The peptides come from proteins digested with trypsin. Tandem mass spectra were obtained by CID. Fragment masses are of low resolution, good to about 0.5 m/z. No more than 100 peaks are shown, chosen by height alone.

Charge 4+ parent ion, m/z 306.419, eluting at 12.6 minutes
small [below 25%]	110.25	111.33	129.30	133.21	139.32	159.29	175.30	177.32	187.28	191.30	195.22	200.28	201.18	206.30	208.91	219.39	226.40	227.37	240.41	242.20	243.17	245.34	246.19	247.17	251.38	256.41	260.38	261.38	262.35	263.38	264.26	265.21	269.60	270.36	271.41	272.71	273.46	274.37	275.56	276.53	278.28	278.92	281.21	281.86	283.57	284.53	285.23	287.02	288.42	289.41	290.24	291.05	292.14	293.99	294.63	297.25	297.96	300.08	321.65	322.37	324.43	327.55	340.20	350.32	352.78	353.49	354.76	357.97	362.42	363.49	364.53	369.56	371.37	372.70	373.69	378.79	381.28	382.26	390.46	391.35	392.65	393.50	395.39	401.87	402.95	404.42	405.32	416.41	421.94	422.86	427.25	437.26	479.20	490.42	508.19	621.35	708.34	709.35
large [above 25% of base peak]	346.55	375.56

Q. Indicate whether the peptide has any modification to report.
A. Nope.

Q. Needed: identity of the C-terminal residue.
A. Arginine, R.

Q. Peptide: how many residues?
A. It contains 11 residues.

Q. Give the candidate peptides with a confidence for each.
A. VSGHPEAEIKR (prob. 99%)

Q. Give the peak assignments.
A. 187.28 (b2); 208.91 (y3 2+); 281.86 (y7 3+); 327.55 (y8 3+); 346.55 (y9 3+); 375.56 (y10 3+); 381.28 (b4); 382.26 (b4 isotope); 404.42 (b8 2+); 421.94 (y7 2+)

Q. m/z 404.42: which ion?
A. What appears at m/z 404.42 is b8 2+, namely the first 8 residues (VSGHPEAE), charge 2+.